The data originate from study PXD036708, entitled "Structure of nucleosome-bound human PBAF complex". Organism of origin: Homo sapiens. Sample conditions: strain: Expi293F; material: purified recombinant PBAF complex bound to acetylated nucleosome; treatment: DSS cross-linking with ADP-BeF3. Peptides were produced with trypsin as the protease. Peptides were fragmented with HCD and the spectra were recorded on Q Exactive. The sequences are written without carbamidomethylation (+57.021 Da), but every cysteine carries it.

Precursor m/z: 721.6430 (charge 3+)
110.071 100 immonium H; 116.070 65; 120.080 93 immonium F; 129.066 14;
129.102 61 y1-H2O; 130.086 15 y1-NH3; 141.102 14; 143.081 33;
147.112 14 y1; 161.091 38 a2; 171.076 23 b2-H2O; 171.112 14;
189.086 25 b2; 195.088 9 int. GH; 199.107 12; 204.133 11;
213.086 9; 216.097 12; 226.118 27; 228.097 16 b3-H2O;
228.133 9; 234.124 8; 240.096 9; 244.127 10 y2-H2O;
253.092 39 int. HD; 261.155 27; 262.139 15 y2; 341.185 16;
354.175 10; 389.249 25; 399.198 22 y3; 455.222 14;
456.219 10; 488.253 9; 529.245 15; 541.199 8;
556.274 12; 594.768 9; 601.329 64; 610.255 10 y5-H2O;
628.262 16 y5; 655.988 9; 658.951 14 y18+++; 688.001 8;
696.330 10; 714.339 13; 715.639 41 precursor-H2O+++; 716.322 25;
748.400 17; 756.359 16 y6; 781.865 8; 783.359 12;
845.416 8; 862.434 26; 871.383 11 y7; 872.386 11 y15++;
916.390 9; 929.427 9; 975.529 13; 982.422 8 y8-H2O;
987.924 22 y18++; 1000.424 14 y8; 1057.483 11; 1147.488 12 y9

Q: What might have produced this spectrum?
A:
* STGSSGHDSSLFEDKNDHDK, 99%